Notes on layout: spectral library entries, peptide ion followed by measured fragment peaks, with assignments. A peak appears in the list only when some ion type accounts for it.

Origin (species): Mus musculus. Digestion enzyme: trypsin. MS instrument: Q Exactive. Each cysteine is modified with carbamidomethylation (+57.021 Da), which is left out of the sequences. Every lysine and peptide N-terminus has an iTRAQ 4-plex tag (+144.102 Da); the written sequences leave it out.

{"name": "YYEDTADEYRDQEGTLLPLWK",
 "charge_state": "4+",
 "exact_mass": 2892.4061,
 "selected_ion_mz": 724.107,
 "ions": [[136.076,20,"Imm-Y"],[145.109,23,"tag ion"],[159.092,17,"Imm-W"],[183.149,35,"internal LP-CO"],[211.144,15,"internal LP"],[280.178,5,"a1"],[291.214,80,"y1"],[308.173,17,"b1"],[344.219,25,"y4++"],[460.267,7,"y2-NH3"],[471.236,5,"b2"],[477.294,100,"y2"],[572.284,4,"a3"],[590.377,33,"y3"],[600.278,13,"b3"],[687.431,91,"y4"],[715.305,32,"b4"],[783.333,7,"b11++"],[798.340,9,"b5-H2O"],[800.516,4,"y5"],[816.352,8,"b5"],[847.357,6,"b12++"],[847.859,8,"b12++ 13C"],[887.391,4,"b6"],[911.880,10,"b13++"],[940.389,23,"b14++"],[981.909,33,"b15-H2O++"],[990.913,20,"b15++"],[1002.415,12,"b7"],[1038.452,5,"b16-H2O++"],[1131.461,5,"b8"]]}
P(correct): 99%

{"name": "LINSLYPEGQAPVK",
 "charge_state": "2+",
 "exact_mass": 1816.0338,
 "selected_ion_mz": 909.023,
 "ions": [[136.076,17,"Imm-Y"],[145.108,58,"tag ion"],[199.107,5,"internal PE-CO"],[227.102,13,"internal PE"],[230.198,17,"a1"],[258.193,39,"b1"],[284.124,9,"internal PEG"],[291.215,81,"y1"],[315.166,6,"internal INS"],[371.277,19,"b2"],[390.283,12,"y2"],[412.183,11,"internal PEGQ"],[457.328,5,"a3"],[467.310,7,"b3-H2O"],[483.220,9,"internal PEGQA"],[485.320,34,"b3"],[487.336,100,"y3"],[544.357,10,"a4"],[554.342,41,"b4-H2O"],[558.373,31,"y4"],[572.349,35,"b4"],[657.441,7,"a5"],[667.426,24,"b5-H2O"],[685.437,14,"b5"],[743.454,15,"y6"],[848.498,5,"b6"],[969.549,27,"y8"],[1132.611,7,"y9"]]}
P(correct): 99%

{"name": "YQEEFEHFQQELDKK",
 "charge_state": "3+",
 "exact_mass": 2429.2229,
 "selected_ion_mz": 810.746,
 "ions": [[110.071,100,"Imm-H"],[120.081,33,"Imm-F"],[136.076,24,"Imm-Y"],[145.108,57,"tag ion"],[257.140,9,"internal HF-CO"],[280.179,9,"a1"],[282.209,29,"y2++"],[285.134,11,"internal HF"],[291.215,94,"y1"],[308.173,21,"b1"],[414.176,10,"internal FEH"],[436.231,12,"b2"],[554.247,27,"b7++"],[563.412,94,"y2"],[565.275,25,"b3"],[666.320,9,"a4"],[678.441,15,"y3"],[694.316,50,"b4"],[730.911,10,"y9++"],[791.524,17,"y4"],[841.385,31,"b5"],[920.567,16,"y5"],[970.427,64,"b6"],[1031.605,14,"y6-NH3"],[1048.621,9,"y6"],[1159.651,12,"y7-NH3"],[1323.751,10,"y8"]]}
P(correct): 99%

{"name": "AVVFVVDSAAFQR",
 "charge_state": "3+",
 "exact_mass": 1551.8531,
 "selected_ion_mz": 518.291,
 "ions": [[101.071,4,"Imm-Q"],[120.081,49,"Imm-F"],[145.108,11,"tag ion"],[175.119,22,"y1"],[215.103,7,"internal VD"],[216.146,9,"b1"],[276.134,7,"internal FQ"],[286.151,11,"y2-NH3"],[287.220,5,"a2"],[303.177,7,"y2"],[315.215,29,"b2"],[386.288,10,"a3"],[414.283,86,"b3"],[433.219,7,"y3-NH3"],[450.246,23,"y3"],[521.283,43,"y4"],[533.357,20,"a4"],[561.352,100,"b4"],[592.320,21,"y5"],[660.421,42,"b5"],[679.352,46,"y6"],[776.368,10,"y7-H2O"],[794.379,55,"y7"],[875.437,5,"y8-H2O"],[893.448,15,"y8"]]}
P(correct): 99%

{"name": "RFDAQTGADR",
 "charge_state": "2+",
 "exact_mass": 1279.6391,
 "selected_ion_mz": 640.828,
 "ions": [[112.087,9,"Imm-R-NH3"],[145.108,14,"tag ion"],[158.092,14,"y1-NH3"],[175.119,100,"y1"],[212.103,6,"internal QT-H2O"],[230.113,5,"internal QT"],[273.119,12,"y2-NH3"],[381.705,7,"b5++"],[418.204,6,"y4"],[423.223,5,"b6-H2O++"],[451.734,5,"b7-H2O++"],[460.738,8,"b7++"],[546.279,20,"b3-NH3"],[553.771,6,"b9++"],[563.306,42,"b3"],[617.316,8,"b4-NH3"],[631.819,8,"precursor-H2O++"],[632.314,34,"precursor-NH3++"],[634.342,8,"b4"],[647.311,7,"y6"],[718.347,47,"y7"],[745.375,11,"b5-NH3"],[762.399,7,"b5"],[833.374,12,"y8"],[920.472,7,"b7"],[962.430,7,"y9-H2O"],[974.488,5,"b8-NH3"],[980.442,29,"y9"],[1106.533,30,"b9"]]}
P(correct): 99%

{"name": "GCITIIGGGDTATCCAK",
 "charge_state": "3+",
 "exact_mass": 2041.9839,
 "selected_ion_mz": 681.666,
 "ions": [[133.043,7,"Imm-C(cam)"],[145.097,4,"internal TA-CO"],[145.108,13,"tag ion"],[172.072,4,"internal GGG"],[173.092,5,"internal TA"],[199.071,5,"internal DT-H2O"],[202.130,9,"b1"],[217.082,6,"internal DT"],[230.077,4,"internal GGD"],[256.093,6,"internal GDT-H2O"],[274.103,4,"internal GDT"],[287.099,11,"internal GGGD"],[291.215,62,"y1"],[334.166,6,"a2"],[341.660,5,"y4++"],[362.162,25,"b2"],[362.252,36,"y2"],[447.251,11,"a3"],[475.246,31,"b3"],[522.283,42,"y3"],[558.283,100,"b4-H2O"],[576.293,50,"b4"],[661.383,7,"a5"],[671.368,42,"b5-H2O"],[689.378,42,"b5"],[783.362,39,"y5"],[802.462,19,"b6"],[836.388,5,"y6-H2O"],[854.398,16,"y6"],[859.486,5,"b7"],[955.446,7,"y7"],[1223.524,5,"y11-H2O"],[1241.537,5,"y11"]]}
P(correct): 99%